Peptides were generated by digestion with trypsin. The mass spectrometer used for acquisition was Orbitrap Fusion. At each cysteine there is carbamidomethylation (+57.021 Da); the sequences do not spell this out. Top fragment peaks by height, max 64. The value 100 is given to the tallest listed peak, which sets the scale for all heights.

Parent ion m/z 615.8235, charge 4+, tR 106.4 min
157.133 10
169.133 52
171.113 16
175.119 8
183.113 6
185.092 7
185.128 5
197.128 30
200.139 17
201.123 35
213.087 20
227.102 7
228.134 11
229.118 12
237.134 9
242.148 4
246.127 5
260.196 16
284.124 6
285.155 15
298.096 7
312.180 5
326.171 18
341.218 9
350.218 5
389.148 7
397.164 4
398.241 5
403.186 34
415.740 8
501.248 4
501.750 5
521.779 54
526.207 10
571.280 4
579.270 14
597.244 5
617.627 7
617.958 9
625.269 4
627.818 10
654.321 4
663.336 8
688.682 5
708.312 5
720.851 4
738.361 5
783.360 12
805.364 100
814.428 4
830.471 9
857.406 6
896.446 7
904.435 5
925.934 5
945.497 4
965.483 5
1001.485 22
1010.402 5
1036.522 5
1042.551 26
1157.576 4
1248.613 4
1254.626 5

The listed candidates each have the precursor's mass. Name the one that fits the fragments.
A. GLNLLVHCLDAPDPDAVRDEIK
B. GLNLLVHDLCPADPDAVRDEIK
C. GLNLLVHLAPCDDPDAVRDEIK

GLNLLVHCLDAPDPDAVRDEIK, candidate A. Ion matches (b and y): 18 for A, 15 for B and 14 for C.

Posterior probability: 90%
Annotated peaks: 171.113 -> b2; 260.196 -> y2; 284.124 -> int(DAP); 285.155 -> b3; 341.218 -> int(LNL); 350.218 -> int(LVH); 389.148 -> int(CLD); 397.164 -> int(VHC); 398.241 -> b4; 415.740 -> y7++; 521.779 -> y9++; 526.207 -> int(HCLD); 617.627 -> y16+++; 617.958 -> y16+++ M+1; 627.818 -> y11++; 654.321 -> int(PDAVRD); 663.336 -> y12++; 720.851 -> y13++; 830.471 -> y7; 857.406 -> y15++; 925.934 -> y16++; 945.497 -> y8; 1036.522 -> b19++; 1042.551 -> y9; 1157.576 -> y10; 1254.626 -> y11